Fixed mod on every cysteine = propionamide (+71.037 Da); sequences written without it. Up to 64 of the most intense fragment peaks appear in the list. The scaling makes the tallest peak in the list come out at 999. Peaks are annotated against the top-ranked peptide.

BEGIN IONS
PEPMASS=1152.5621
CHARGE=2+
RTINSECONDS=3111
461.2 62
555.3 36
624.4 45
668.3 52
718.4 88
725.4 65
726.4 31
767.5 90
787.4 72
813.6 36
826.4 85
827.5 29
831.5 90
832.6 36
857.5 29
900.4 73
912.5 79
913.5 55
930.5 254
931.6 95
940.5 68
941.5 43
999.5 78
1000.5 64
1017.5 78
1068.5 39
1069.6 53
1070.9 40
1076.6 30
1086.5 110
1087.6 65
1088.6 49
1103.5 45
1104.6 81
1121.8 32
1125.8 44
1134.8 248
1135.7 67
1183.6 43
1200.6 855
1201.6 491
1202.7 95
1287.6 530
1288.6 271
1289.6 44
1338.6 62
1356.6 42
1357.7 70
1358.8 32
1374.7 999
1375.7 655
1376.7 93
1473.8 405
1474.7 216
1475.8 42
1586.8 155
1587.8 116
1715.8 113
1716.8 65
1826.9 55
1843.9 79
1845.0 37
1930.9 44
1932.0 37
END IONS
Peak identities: {"y5": 624.4, "y6 +T": 725.4, "y7 +T": 826.4, "y8 +N": 940.5, "y9 +Y": 1103.5, "y10 +P": 1200.6, "y11 +S": 1287.6, "y12 +S": 1374.7, "y13 +V": 1473.8, "y14 +L": 1586.8, "y15 +E": 1715.8, "y17 +SQ": 1930.9, "b6": 718.4, "b7 +L": 831.5, "b8 +V": 930.5, "b9 +S": 1017.5, "b10 +S": 1104.6, "y12-H2O": 1356.6, "y12-NH3": 1357.7, "b7-H2O": 813.6, "b8-H2O": 912.5, "b9-H2O": 999.5, "a10": 1076.6, "y9-NH3 or b10-H2O": 1086.5, "y6 13C": 726.4, "y7 13C": 827.5, "b7 13C": 832.6, "b8 13C": 931.6, "y8 13C": 941.5, "y11 13C": 1288.6, "y12-NH3 13C": 1358.8, "y12 13C": 1375.7, "y13 13C": 1474.7, "y14 13C": 1587.8, "y15 13C": 1716.8, "y17 13C": 1932.0}
Putative peptide: YPLSQELVSSPYNTTYATNR - 99%
Modified residues: none | Elemental formula: C102H154N26O35 | Calculated monoisotopic mass: 2303.1070 Da | Matched intensity: 73% | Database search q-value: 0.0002

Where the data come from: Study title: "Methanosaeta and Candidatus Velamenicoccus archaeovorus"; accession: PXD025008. Recorded for this sample: run type: fraction series; organism: Methanosaeta and Candidatus Velamenicoccus archaeovorus (enrichment culture); material: cells; medium: methanogenic medium with limonene as carbon source; extract: 10 000 S pellet (10kS cells); fraction: gel slice 02. The peptides come from proteins digested with trypsin. Instrument and fragmentation method: LTQ Orbitrap Velos, CID. Fragment masses are of low resolution, good to about 0.5 m/z.